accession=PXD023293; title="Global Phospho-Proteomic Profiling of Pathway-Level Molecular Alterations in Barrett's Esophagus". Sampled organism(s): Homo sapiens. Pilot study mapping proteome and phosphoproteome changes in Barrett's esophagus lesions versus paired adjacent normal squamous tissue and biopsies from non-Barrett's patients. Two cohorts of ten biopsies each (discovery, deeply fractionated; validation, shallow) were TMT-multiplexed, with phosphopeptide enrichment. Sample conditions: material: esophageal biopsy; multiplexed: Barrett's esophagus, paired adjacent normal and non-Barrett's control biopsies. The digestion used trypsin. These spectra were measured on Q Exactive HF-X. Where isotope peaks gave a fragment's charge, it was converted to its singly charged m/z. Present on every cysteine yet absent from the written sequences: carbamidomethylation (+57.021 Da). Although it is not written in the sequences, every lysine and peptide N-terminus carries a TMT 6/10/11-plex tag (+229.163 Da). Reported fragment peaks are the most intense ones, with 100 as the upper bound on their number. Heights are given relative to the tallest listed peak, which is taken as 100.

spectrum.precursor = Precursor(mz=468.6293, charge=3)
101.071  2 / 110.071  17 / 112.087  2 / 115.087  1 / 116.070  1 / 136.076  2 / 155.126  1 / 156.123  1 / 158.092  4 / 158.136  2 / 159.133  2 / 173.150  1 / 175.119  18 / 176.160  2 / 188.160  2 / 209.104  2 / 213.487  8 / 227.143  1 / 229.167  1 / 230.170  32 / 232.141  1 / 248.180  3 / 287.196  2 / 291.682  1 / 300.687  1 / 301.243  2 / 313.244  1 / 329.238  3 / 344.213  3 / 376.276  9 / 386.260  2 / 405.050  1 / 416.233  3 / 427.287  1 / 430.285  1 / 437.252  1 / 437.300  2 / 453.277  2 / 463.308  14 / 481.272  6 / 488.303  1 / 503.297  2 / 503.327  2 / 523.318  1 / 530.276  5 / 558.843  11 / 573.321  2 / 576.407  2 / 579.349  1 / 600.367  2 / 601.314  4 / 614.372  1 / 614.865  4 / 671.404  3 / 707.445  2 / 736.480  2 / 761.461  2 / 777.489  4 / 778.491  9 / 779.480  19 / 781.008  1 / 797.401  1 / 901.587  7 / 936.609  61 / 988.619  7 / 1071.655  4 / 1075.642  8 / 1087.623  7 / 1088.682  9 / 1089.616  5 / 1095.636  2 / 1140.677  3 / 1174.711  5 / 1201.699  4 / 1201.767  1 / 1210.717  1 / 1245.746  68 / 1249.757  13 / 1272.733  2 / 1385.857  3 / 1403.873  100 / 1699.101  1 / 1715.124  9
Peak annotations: 175.119 -> y1+ +R | 503.297 -> y4+ +SQI | 1075.642 -> y7+ +TNK | 329.238 -> b1+ +V | 430.285 -> b2+ +T | 901.587 -> b4+ +NK | 988.619 -> b5+ +S | 558.843 -> b6++ +Q | 158.092 -> y1-NH3+ | 301.243 -> a1+ | 1403.873 -> prec+ | 101.071 -> immonium Q | 112.087 -> immonium R-NH3 | 230.170 -> tag ion
Leading candidate: VTNKSQIR - very likely
Modifications: only the fixed ones
Elemental formula: C55[13C]8H112N16[15N]2O17
Theoretical neutral mass: 1402.8662 Da
Matched intensity: 35%
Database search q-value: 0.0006
Source protein: Replication protein A 70 kDa DNA-binding subunit (RPA1, P27694)
Residues: 203-210
Neutral mass: 1402.866 Da